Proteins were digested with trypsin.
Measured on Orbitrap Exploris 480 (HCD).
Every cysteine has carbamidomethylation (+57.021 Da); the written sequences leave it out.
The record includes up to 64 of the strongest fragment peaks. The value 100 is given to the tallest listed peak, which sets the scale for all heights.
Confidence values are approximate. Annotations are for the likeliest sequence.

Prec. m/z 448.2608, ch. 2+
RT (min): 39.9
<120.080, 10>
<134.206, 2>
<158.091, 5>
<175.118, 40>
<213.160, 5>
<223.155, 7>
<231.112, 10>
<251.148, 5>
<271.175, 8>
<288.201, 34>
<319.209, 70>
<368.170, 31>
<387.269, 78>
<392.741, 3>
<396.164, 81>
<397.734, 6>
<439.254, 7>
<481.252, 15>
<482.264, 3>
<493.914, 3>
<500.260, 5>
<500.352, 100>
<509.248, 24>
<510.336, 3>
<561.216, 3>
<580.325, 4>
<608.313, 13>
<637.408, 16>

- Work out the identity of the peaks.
  175.118 is y1 +R | 288.201 is y2 +L | 387.269 is y3 +V | 500.352 is y4 +L | 637.408 is y5 +H | 319.209 is y5 2+ | 392.741 is y6 2+ +F | 396.164 is b3 +[Gln->pyro-Glu]-QFH | 509.248 is b4 +L | 608.313 is b5 +V | 158.091 is y1-NH3 | 271.175 is y2-NH3 | 231.112 is a2 | 368.170 is a3 | 481.252 is a4 | 439.254 is precursor-H2O 2+ | 213.160 is internal LV | 223.155 is internal HL-CO | 251.148 is internal HL | 120.080 is imm(F)

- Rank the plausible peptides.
  [Gln->pyro-Glu]-QFHLVLR (very high, 99%)

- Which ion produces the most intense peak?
  The identity of the m/z 500.352 peak is y4: the last 4 residues (LVLR), charge 1+.

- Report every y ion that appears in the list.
  y1, y2, y3, y4, y5 and y6.

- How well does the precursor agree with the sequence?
  The error is -0.6 ppm, given a calculated m/z of 448.2611.

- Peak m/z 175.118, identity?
  You are looking at y1 at m/z 175.118, which corresponds to the last residue (R), charge 1+.